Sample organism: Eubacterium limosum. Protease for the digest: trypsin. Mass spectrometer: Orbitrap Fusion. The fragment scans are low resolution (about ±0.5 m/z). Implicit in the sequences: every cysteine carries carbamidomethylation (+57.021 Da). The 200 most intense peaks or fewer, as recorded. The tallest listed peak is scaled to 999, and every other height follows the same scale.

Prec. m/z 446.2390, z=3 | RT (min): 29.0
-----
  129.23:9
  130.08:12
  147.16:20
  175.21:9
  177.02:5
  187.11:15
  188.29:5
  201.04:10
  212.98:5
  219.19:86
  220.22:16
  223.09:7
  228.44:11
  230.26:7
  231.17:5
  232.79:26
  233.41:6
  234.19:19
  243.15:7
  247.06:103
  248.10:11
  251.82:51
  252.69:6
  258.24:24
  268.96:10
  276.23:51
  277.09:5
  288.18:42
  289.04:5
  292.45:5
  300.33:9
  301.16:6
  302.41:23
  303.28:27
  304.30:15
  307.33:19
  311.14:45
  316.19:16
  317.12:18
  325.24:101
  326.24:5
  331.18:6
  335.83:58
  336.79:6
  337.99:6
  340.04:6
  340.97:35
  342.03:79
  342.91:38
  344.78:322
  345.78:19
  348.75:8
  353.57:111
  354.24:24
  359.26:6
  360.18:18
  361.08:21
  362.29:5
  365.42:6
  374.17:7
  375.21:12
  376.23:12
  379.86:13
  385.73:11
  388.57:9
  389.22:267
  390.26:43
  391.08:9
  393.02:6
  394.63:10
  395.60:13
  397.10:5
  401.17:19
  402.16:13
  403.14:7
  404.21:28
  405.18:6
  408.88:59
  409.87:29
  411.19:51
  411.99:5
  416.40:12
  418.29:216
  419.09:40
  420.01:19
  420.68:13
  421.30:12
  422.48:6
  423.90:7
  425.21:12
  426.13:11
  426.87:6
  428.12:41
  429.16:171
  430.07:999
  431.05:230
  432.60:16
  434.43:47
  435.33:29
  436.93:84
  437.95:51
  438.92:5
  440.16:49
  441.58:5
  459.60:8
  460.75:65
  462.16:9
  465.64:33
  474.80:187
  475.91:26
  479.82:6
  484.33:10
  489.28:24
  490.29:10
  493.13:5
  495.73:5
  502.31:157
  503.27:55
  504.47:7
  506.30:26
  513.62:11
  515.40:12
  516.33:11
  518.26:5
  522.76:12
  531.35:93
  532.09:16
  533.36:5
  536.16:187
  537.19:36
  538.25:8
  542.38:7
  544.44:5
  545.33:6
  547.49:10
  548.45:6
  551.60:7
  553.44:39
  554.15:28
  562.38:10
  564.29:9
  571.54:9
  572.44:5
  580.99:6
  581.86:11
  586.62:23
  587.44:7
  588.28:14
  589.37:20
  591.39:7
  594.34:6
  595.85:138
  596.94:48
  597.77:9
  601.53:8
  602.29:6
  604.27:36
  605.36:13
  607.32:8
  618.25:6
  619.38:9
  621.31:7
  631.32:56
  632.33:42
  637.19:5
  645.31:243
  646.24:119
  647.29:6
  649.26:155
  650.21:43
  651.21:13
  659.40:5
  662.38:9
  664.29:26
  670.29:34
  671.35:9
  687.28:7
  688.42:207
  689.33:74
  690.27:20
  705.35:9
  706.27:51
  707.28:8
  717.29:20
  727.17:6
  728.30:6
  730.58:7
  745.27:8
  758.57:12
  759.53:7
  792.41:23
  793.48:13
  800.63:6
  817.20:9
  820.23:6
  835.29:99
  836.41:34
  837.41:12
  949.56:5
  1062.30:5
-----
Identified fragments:
y(1)+ 147.16
y(2)+ 276.23
y(3)+ 389.22
y(4)+ 502.31
y(6)+ 688.42
y(6)++ 344.78
b(4)+ 536.16
b(5)+ 649.26
b(5)++ 325.24
b(6)+ 706.27
b(6)++ 353.57
b(7)+ 835.29
b(7)++ 418.29
b(8)++ 474.80
b(9)++ or y(9)-H2O++ 531.35
b(10)++ or y(10)-H2O++ 595.85
y(3)+ M+1 390.26
y(4)+ M+1 503.27
b(4)+ M+1 537.19
b(5)+ M+1 650.21
b(6)+ M+1 707.28
b(7)+ M+1 836.41
Call: KEYDLGEILEK
Conf.: 0.99
Modifications: none
Cleavages seen: 7 of 10
Measured neutral mass: 1335.695 Da
Stretches of unproven order: K1-D4